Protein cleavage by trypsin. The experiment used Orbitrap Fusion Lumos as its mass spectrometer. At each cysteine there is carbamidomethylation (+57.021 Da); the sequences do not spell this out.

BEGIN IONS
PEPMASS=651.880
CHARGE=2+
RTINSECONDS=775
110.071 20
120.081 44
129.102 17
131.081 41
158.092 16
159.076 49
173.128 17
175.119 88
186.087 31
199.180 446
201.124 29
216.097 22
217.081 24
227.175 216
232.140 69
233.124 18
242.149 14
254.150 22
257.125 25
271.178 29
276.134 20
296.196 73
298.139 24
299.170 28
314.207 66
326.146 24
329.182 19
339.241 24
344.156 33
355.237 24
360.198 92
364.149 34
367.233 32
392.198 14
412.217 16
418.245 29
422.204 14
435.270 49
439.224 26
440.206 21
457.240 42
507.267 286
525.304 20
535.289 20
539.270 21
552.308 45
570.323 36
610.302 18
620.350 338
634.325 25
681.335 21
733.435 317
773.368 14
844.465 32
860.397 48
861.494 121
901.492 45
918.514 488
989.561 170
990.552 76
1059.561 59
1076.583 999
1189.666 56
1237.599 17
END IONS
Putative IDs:
* LLSAGQLLFQGR [99%]
PTMs: none | Molecular formula: C59H99N17O16 | Bond coverage: 11 of 11 | Measured neutral mass: 1301.745 Da
Labelled peaks: y1 = 175.12, y2 = 232.14, y3 = 360.20, y4 = 507.27, y5 = 620.35, y6 = 733.44, y7 = 861.49, y8 = 918.51, y10 = 1076.58, y11 = 1189.67, b2 = 227.18, b3 = 314.21, b6 = 570.32, y1-17 = 158.09, y7-17 = 844.47, y8-17 = 901.49, y10-17 = 1059.56, b3-18 = 296.20, b4-18 = 367.23, b6-18 = 552.31, a2 = 199.18, SA-28 internal = 131.08, SA internal = 159.08, LS-28 internal = 173.13, GQ internal = 186.09, LS internal = 201.12, SAG internal = 216.10, QL internal = 242.15, AGQ internal = 257.13, FQ internal = 276.13, GQL internal = 299.17, LSAG internal = 329.18, SAGQ internal = 344.16, immonium F = 120.08